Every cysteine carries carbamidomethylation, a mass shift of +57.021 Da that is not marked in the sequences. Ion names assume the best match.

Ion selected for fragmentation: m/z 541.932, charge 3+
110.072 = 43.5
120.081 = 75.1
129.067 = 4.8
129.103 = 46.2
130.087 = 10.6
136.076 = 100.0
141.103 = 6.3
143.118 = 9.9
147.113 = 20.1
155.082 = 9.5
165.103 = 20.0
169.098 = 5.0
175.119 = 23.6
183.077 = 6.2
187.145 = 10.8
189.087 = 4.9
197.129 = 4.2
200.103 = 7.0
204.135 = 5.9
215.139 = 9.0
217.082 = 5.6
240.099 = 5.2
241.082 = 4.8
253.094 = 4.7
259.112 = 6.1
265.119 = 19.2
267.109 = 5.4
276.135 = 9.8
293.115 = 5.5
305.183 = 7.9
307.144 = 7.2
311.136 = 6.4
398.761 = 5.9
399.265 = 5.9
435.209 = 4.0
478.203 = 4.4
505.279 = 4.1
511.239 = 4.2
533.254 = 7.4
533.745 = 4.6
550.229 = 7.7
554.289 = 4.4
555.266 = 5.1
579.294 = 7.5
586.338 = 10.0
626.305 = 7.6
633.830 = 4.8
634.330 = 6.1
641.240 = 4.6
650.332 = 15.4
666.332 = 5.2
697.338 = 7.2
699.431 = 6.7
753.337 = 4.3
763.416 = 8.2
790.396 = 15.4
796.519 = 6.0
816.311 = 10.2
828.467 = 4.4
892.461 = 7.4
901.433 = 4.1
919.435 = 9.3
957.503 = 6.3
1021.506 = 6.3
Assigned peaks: y1 +R at 175.119 | y4 +EM[+15.9949]K at 579.294 | y5 +A at 650.332 | y6 +L at 763.416 | y7 +E at 892.461 | y8 +E at 1021.506 | b2 +FQ at 276.135 | y8-CH4SO at 957.503 | b2-NH3 at 259.112 | immonium F at 120.081
Candidate: FQQAQEELAEM[+15.9949]KR (99%)
Molecular formula: C68H110N20O24S | Explained intensity: 23% | Backbone bonds with an ion: 7 of 12 | From protein: Ankycorbin (RAI14, Q9P0K7) | Location: 856-868 | Species: Homo sapiens | Precursor neutral mass: 1622.774 Da | Residues the ladder does not order: F1-Q2, Q3-Q5, E10-K12

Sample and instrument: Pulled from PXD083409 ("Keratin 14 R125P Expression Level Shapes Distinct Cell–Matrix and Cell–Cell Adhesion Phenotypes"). This sample is of Homo sapiens origin. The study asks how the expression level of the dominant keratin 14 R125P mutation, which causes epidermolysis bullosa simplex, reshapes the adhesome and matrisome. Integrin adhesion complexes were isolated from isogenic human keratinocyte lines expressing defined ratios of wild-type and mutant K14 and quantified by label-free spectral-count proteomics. The sample: material: integrin adhesion complexes from keratinocytes; time: 72 h culture; extract: DTBP-crosslinked integrin adhesion complex isolation, in-gel trypsin digestion. Protein digestion was performed with trypsin. Recorded on Q Exactive HF.